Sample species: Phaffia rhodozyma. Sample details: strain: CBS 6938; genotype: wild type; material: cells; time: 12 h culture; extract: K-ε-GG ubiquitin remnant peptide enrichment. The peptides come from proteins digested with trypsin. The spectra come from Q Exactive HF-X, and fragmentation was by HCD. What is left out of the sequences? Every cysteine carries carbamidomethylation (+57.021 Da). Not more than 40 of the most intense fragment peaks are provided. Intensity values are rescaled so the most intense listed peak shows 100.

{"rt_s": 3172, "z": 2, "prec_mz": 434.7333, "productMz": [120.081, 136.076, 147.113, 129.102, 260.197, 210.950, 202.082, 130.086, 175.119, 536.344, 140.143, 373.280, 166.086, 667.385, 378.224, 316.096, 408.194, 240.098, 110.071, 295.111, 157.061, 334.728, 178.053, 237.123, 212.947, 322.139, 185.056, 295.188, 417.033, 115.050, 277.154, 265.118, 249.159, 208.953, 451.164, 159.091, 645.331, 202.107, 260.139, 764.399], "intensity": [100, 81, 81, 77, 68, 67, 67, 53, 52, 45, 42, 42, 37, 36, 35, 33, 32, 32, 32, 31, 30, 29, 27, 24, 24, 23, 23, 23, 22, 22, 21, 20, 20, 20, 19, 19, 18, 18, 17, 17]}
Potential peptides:
* SNMYLLK | very strong, 99%
Modifications: none; Formula: C39H65N9O11S; Calculated monoisotopic mass: 867.4524 Da; Error: -0.4 ppm; Matched intensity: 44%; Bond coverage: 5 of 6; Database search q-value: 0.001; Organism: Phaffia rhodozyma; Measured neutral mass: 867.452 Da; Order not fixed by the main ion series: S1-N2
Peak identities:
- 129.102: y_1-H2O+
- 130.086: y_1-NH3+
- 136.076: imm(Y)
- 147.113: y_1+
- 185.056: b_2-NH3+
- 202.082: b_2+
- 260.197: y_2+
- 316.096: b_3-NH3+
- 373.280: y_3+
- 408.194: MYL internal
- 536.344: y_4+
- 667.385: y_5+
- 764.399: y_6-NH3+